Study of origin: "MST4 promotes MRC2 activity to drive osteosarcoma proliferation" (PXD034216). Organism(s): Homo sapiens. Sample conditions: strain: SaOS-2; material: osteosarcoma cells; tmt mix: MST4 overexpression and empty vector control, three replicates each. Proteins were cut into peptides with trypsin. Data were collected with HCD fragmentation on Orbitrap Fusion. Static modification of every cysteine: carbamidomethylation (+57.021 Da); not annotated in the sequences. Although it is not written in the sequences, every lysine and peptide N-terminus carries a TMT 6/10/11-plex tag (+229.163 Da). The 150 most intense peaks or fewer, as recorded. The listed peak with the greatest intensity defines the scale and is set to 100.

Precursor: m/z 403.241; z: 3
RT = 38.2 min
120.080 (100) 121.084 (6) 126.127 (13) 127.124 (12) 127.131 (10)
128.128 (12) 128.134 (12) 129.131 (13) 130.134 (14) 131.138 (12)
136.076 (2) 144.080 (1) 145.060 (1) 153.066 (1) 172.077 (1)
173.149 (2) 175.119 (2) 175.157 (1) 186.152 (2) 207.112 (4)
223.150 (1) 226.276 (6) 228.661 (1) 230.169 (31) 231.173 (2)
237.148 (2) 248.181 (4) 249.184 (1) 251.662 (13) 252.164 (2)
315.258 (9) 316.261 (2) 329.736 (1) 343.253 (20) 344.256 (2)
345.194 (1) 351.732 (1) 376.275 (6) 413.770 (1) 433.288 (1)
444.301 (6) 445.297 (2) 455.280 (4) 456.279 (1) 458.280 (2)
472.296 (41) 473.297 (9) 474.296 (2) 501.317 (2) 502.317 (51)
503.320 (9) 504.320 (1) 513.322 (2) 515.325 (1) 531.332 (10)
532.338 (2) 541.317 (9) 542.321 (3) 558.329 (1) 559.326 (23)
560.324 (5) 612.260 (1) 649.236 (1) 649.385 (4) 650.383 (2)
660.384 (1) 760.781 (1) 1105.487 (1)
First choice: IESFGS[Dehydrated]K, probability 0.90
Elemental formula: C50[13C]8H92N10[15N]2O15 | Theoretical neutral mass: 1206.7014 Da | Backbone bonds with an ion: 6 of 6 | Source protein: Peptidyl-prolyl cis-trans isomerase F, mitochondrial (PPIF, P30405) | Residues: 184-190 | Species: Homo sapiens | Neutral mass: 1206.701 Da | Residues whose order the peaks leave open: none
Peak identities: 120.080 (F immonium), 121.084 (F immonium isotope), 126.127 (reporter), 127.124 (reporter), 127.131 (reporter), 128.128 (reporter), 128.134 (reporter), 129.131 (reporter), 130.134 (reporter), 131.138 (reporter), 223.150 (y2 2+), 230.169 (whole tag), 231.173 (whole tag isotope), 251.662 (y3 2+), 252.164 (y3 2+ isotope), 315.258 (a1), 316.261 (a1 isotope), 343.253 (b1), 344.256 (b1 isotope), 376.275 (y1), 444.301 (a2), 445.297 (y2), 472.296 (b2), 473.297 (b2 isotope), 474.296 (b2 2nd isotope), 502.317 (y3), 503.320 (y3 isotope), 504.320 (y3 2nd isotope), 531.332 (a3), 532.338 (a3 isotope), 541.317 (b3-H2O), 542.321 (b3-H2O isotope), 559.326 (b3), 560.324 (b3 isotope), 649.385 (y4), 650.383 (y4 isotope)